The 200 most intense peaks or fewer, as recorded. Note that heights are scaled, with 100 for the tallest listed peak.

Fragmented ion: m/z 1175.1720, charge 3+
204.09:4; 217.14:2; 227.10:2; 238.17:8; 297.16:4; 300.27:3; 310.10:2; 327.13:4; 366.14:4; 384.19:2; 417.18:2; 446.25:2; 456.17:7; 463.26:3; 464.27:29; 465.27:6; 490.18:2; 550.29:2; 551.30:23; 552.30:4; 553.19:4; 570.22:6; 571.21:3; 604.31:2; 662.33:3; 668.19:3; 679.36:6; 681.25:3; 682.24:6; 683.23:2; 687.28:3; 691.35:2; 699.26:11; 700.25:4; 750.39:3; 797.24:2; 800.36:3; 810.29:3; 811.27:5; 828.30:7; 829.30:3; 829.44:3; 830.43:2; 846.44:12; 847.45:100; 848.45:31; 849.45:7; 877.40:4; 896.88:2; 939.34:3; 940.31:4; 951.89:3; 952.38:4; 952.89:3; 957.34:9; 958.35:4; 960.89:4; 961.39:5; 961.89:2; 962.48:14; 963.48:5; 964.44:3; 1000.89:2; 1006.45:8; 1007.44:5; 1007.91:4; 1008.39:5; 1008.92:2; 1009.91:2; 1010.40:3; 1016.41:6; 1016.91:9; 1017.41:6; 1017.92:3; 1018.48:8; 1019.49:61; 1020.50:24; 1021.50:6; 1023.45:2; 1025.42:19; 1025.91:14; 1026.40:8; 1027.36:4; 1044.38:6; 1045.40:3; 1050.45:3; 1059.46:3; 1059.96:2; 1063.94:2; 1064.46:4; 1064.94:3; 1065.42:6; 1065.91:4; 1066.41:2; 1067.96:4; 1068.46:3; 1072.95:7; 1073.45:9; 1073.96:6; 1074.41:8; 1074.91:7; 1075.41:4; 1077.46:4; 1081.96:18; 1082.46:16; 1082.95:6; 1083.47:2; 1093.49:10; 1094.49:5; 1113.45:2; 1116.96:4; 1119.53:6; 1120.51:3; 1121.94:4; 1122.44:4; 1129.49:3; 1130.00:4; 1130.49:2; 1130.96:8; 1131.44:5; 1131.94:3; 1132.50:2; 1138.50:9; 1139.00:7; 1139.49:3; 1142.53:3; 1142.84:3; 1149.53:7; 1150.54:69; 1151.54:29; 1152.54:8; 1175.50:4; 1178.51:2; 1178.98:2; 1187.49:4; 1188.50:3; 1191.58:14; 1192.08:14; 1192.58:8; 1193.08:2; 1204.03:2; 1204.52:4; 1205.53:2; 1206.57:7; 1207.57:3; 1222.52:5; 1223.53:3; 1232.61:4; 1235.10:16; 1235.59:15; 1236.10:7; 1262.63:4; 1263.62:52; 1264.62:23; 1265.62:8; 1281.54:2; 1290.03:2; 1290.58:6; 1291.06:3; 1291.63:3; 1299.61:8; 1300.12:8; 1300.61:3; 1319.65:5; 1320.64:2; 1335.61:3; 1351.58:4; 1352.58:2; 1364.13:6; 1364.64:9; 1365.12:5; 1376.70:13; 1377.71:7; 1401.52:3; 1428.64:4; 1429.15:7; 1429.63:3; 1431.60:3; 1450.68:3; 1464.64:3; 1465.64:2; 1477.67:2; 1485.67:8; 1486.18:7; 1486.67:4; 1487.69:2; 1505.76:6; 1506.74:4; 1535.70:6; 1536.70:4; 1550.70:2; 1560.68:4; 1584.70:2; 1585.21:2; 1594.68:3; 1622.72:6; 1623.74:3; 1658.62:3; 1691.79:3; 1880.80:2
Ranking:
  GAES(ph)ENEEESPR(+6)QESSGEEIIMGDPAQSPESK(+4): 99%
Calculated mass: 3522.4863 Da; Matched intensity: 68%; Cleavages seen: 20 of 31; Protein match: Zinc finger protein 629 (ZNF629, Q9UEG4); Species: Homo sapiens; Precursor neutral mass: 3522.494 Da
Fragment annotation: 238.17 is y2 | 464.27 is y4 | 551.30 is y5 | 679.36 is y6 | 750.39 is y7 | 847.45 is y8 | 962.48 is y9 | 1019.49 is y10 | 1150.54 is y11 | 1263.62 is y12 | 1376.70 is y13 | 1505.76 is y14 | 1191.58 is y22(2+) | 1235.10 is y23(2+) | 1299.61 is y24(2+) | 1364.13 is y25(2+) | 1428.64 is y26(2+) | 1485.67 is y27(2+) | 668.19 is b6 | 797.24 is b7 | 1401.52 is b12 | 1658.62 is b14 | 1074.41 is b19(2+) | 1187.49 is b21(2+) | 446.25 is y4-H2O | 662.33 is y6-NH3 | 829.44 is y8-H2O | 830.43 is y8-NH3 | 1584.70 is y29-H3PO4(2+) | 327.13 is b4-H3PO4 | 456.17 is b5-H3PO4 | 570.22 is b6-H3PO4 | 699.26 is b7-H3PO4 | 828.30 is b8-H3PO4 | 957.34 is b9-H3PO4 | 1044.38 is b10-H3PO4 | 1431.60 is b13-H3PO4 | 960.89 is b18-H3PO4(2+) | 1000.89 is b18-H2O(2+) | 1025.42 is b19-H3PO4(2+) | 1081.96 is b20-H3PO4(2+) | 1121.94 is b20-H2O(2+) | 1138.50 is b21-H3PO4(2+) | 1178.98 is b21-NH3(2+) | 1204.03 is b22-H3PO4(2+) | 1594.68 is b30-H3PO4(2+) | 227.10 is int(PE) | 297.16 is int(PAQ) | 384.19 is int(PAQS) | 417.18 is int(IMGD) | 691.35 is int(PR(+6)QESS) | 465.27 is y4 M+1 | 552.30 is y5 M+1 | 829.30 is b8-H3PO4 M+1 | 848.45 is y8 M+1 | 849.45 is y8 M+2 | 958.35 is b9-H3PO4 M+1 | 961.39 is b18-H3PO4(2+) M+1 | 961.89 is b18-H3PO4(2+) M+2 | 963.48 is y9 M+1 | 1020.50 is y10 M+1 | 1021.50 is y10 M+2 | 1025.91 is b19-H3PO4(2+) M+1 | 1045.40 is b10-H3PO4 M+1 | 1074.91 is b19(2+) M+1 | 1075.41 is b19(2+) M+2 | 1082.46 is b20-H3PO4(2+) M+1 | 1122.44 is b20-H2O(2+) M+1 | 1139.00 is b21-H3PO4(2+) M+1 | 1139.49 is b21-H3PO4(2+) M+2 | 1151.54 is y11 M+1 | 1152.54 is y11 M+2 | 1192.08 is y22(2+) M+1 | 1192.58 is y22(2+) M+2 | 1193.08 is y22(2+) M+3 | 1204.52 is b22-H3PO4(2+) M+1 | 1235.59 is y23(2+) M+1 | 1236.10 is y23(2+) M+2 | 1264.62 is y12 M+1 | 1265.62 is y12 M+2 | 1300.12 is y24(2+) M+1 | 1300.61 is y24(2+) M+2 | 1364.64 is y25(2+) M+1 | 1377.71 is y13 M+1 | 1429.15 is y26(2+) M+1 | 1486.18 is y27(2+) M+1 | 1486.67 is y27(2+) M+2 | 1585.21 is y29-H3PO4(2+) M+1

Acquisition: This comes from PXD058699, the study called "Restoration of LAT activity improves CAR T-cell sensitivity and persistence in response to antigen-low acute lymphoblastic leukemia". The origin of the sample is Homo sapiens. Experimental condition: strain: Jurkat (CD22BBz CAR clone) co-incubated with NALM6; material: cells; time: 15 min co-incubation; extract: phosphopeptides (TiO2 and Fe-NTA enrichment); fraction: high pH fraction 5. Proteins were subjected to digestion with trypsin. Spectra were recorded on Q Exactive HF-X using HCD fragmentation.